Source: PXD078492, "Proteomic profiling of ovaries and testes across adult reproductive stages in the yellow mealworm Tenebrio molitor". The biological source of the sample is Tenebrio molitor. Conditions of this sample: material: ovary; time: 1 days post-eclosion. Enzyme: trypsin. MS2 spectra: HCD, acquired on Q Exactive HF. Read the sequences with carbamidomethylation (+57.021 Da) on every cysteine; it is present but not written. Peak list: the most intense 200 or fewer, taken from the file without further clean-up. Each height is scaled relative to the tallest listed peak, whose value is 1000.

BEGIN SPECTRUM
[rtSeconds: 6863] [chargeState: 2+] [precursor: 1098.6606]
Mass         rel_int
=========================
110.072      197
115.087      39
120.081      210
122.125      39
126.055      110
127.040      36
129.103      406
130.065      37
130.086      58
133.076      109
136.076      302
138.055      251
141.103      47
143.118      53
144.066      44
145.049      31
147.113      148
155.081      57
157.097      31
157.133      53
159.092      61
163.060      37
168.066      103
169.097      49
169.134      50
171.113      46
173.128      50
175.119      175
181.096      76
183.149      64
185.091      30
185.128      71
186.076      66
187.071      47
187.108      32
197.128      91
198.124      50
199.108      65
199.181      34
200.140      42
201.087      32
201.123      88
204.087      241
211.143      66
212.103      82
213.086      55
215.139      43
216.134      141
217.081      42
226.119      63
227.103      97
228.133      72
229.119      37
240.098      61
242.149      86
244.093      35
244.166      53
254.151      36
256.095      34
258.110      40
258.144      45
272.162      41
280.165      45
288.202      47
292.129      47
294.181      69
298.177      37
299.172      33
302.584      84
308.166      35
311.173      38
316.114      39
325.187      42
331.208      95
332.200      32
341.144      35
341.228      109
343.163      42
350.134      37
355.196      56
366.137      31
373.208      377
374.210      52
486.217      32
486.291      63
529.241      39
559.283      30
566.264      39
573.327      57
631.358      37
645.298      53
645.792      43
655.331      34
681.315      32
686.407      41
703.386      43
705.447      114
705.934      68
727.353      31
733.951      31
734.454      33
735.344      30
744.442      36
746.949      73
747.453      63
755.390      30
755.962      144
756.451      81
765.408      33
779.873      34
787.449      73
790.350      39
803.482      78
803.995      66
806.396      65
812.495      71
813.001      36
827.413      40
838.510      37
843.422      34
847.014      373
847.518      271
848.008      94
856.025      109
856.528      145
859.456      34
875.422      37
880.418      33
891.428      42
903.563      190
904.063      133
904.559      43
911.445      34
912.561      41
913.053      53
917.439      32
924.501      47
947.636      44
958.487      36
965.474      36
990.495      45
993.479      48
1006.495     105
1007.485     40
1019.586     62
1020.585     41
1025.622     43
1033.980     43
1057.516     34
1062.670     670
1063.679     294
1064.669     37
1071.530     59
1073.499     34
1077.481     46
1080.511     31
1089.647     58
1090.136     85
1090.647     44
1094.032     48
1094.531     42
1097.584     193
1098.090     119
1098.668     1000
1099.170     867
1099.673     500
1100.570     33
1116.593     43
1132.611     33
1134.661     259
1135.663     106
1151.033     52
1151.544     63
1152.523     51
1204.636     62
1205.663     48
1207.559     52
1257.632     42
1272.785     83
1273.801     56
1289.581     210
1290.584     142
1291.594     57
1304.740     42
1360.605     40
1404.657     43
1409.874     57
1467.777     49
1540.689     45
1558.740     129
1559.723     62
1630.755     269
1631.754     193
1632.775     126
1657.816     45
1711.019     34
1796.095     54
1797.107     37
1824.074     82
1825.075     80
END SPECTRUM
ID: ALRPILGLIDPLHTLSLPEK
Est. probability: 0.99
Molecular formula: C102H174N26O27 | Theoretical neutral mass: 2195.3042 Da | Precursor error: +1.1 ppm | Protein: Probable hydroxyacid-oxoacid transhydrogenase, mitochondrial (GEV33_005195, A0A8J6LF28) | Organism: Tenebrio molitor | Precursor neutral mass: 2195.307 Da | Order taken from the database: A1-L2, P4-I9, P11-L12, P18-E19
Fragment annotation:
147.113  y1+
373.208  y3+
486.291  y4+
573.327  y5+
686.407  y6+
787.449  y7+
924.501  y8+
1134.661  y10+
185.128  b2+
341.228  b3+
947.636  b9+
1062.670  b10+
1272.785  b12+
1409.874  b13+
705.447  b13++
755.962  b14++
812.495  b15++
1711.019  b16+
856.025  b16++
1824.074  b17+
912.561  b17++
1025.622  b19++
129.103  y1-H2O+
130.086  y1-NH3+
258.144  y2-H2O+
355.196  y3-H2O+
1019.586  y9-H2O+
746.949  b14-H2O++
803.482  b15-H2O++
803.995  b15-NH3++
847.014  b16-H2O++
903.563  b17-H2O++
157.133  a2+
1089.647  precursor-H2O++
1090.136  precursor-NH3++
280.165  SLP-H2O internal
298.177  SLP internal
110.072  imm H
374.210  y3+ iso1
747.453  b14-H2O++ iso1
813.001  b15++ iso1
847.518  b16-H2O++ iso1
856.528  b16++ iso1
904.063  b17-H2O++ iso1
904.559  b17-H2O++ iso2
1020.585  y9-H2O+ iso1
1063.679  b10+ iso1
1090.647  precursor-NH3++ iso1
1135.663  y10+ iso1
1825.075  b17+ iso1